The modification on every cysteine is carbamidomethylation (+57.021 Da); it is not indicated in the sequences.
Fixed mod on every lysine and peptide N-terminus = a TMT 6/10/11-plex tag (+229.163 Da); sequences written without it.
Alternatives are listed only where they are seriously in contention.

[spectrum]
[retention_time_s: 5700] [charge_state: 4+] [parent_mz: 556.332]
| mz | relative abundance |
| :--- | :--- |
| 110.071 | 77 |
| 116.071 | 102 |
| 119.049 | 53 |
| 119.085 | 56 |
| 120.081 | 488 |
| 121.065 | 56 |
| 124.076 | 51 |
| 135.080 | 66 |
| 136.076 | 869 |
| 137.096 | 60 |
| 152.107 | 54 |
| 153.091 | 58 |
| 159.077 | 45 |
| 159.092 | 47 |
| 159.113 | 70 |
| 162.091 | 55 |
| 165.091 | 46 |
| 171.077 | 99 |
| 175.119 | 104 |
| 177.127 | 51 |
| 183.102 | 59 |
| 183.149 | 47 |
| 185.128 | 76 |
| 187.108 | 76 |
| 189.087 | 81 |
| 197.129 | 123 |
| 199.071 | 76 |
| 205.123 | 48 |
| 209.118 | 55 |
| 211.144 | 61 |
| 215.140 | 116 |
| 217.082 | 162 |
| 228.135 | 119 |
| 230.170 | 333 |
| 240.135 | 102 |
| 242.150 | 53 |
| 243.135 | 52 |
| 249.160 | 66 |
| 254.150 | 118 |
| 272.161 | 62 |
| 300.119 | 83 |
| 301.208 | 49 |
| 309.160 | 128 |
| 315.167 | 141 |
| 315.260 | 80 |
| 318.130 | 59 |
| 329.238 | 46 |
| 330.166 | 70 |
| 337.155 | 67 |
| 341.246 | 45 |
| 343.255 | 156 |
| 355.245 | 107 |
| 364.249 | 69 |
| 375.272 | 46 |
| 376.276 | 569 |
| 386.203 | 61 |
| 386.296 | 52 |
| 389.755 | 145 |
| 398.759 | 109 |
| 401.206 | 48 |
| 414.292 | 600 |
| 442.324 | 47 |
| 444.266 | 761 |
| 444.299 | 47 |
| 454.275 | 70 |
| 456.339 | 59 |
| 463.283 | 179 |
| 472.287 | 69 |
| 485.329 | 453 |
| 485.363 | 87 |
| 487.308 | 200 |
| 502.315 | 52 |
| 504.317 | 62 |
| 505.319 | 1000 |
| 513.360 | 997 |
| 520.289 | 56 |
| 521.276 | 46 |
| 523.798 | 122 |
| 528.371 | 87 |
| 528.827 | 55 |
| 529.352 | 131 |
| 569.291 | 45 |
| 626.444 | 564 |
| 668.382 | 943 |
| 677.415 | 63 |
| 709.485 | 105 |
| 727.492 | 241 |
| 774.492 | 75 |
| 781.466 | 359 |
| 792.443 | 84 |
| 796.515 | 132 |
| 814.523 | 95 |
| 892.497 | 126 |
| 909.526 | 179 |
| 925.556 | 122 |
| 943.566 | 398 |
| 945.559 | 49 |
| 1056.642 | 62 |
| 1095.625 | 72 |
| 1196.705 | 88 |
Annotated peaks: 376.276 y(1) +K, 505.319 y(2) +E, 668.382 y(3) +Y, 781.466 y(4) +L, 909.526 y(5) +Q, 1095.625 y(7) +SV, 343.255 b(1) +L, 414.292 b(2) +A, 513.360 b(3) +V, 626.444 b(4) +L, 727.492 b(5) +T, 814.523 b(6) +S, 943.566 b(7) +E, 1056.642 b(8) +I, 487.308 y(2)-H2O, 892.497 y(5)-NH3, 709.485 b(5)-H2O, 796.515 b(6)-H2O, 925.556 b(7)-H2O, 1196.705 b(10)-H2O, 315.260 a(1), 386.296 a(2), 485.363 a(3), 159.077 internal AS, 159.113 internal SV-CO, 171.077 internal TS-H2O, 185.128 internal IA, 187.108 internal SV, 189.087 internal TS, 197.129 internal LT-H2O, 199.071 internal SE-H2O, 215.140 internal LT, 217.082 internal SE, 228.135 internal VQ, 242.150 internal QL, 243.135 internal EI, 254.150 internal IAS-H2O, 272.161 internal IAS, 300.119 internal TSE-H2O, 315.167 internal SVQ, 318.130 internal TSE, 330.166 internal SEI, 386.203 internal ASVQ, 401.206 internal SEIA, 136.076 imm Y, 230.170 intact tag
Hits: {"LAVLTSEIASVQLYEK": "secure"}
Matched intensity: 66% | Backbone bonds with an ion: 14 of 15 | From protein: UPF0367 protein Synpcc7942_1638 (Synpcc7942_1638, Q31MQ1) | Organism: Synechococcus elongatus

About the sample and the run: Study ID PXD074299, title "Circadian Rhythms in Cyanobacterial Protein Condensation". The sample under study is from Synechococcus elongatus PCC 7942 = FACHB-805. Sample conditions: strain: PCC 7942; time: dawn; extract: soluble supernatant fraction. Peptides were produced with trypsin as the protease. The instrument was Orbitrap Fusion Lumos, and the fragmentation method was HCD.